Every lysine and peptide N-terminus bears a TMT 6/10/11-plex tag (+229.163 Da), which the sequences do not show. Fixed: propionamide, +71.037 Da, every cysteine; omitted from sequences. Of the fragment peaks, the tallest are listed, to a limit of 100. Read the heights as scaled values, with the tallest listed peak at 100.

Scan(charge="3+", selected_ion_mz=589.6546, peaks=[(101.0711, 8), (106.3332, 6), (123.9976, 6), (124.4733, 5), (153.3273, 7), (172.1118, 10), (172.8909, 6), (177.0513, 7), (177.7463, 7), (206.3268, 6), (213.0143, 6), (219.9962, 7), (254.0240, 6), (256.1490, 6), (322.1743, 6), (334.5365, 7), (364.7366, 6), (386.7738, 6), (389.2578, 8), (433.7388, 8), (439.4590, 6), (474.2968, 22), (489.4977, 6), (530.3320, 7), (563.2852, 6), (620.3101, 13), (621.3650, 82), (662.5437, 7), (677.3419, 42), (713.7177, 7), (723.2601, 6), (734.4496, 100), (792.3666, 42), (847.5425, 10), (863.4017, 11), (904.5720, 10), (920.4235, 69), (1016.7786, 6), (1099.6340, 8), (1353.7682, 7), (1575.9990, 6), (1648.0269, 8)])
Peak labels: y3 +ITR = 389.2578, y5 +GC = 620.3101, y6 +G = 677.3419, y7 +D = 792.3666, y8 +A = 863.4017, y9 +G = 920.4235, b2 +ML = 474.2968, b3 +F = 621.3650, b4 +L = 734.4496, b5 +L = 847.5425
Peptide: MLFLLGADGGCITR [secure, 99%]
PTMs: only the fixed ones | Mass error: -0.1 ppm | Intensity explained: 65% | Backbone bonds with an ion: 9 of 13 | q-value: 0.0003 | Taxon: Mus musculus | Stretches of unproven order: M1-L2, G10-C11, I12-R14

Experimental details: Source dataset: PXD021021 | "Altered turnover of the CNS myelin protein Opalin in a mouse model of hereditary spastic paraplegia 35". This one is from Mus musculus. Conditions of this sample: material: brain myelin; mixed conditions: wild type and FA2H knockout at 6, 13 and 17 months. The digestion used trypsin. Acquired on LTQ Orbitrap Velos. Fragments with a clear isotope pattern were recalculated as singly charged ions.